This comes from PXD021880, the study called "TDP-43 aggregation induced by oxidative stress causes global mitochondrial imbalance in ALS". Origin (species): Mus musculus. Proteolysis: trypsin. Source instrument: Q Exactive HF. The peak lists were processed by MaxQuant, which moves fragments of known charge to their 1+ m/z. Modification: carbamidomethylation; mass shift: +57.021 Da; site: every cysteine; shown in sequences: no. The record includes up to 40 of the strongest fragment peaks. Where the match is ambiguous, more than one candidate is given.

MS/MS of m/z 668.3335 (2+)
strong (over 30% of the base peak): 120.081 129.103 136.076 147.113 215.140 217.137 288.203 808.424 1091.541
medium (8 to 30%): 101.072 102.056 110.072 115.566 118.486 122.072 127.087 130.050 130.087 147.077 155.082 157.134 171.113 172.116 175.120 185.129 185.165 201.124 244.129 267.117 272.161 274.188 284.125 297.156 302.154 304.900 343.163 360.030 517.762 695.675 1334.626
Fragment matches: 102.056: Imm-E, 129.103: y1-H2O, 130.087: y1-NH3, 136.076: Imm-Y, 147.113: y1, 217.137: a2, 284.125: int(GPE), 302.154: b3, 517.762: y10²⁺, 808.424: y8, 1091.541: y11
Potential peptides:
  MLGPEGGEGYVVK, probability 90%
PTMs: none | Chemical formula: C59H94N14O19S | Monoisotopic mass: 1334.6540 Da | Bond coverage: 4 of 12 | Protein: Heterogeneous nuclear ribonucleoprotein F (Hnrnpf, Q9Z2X1) | Species: Mus musculus | Precursor neutral mass: 1334.652 Da | Order not shown by the fragments: M1-L2, P4-E5, G6-V12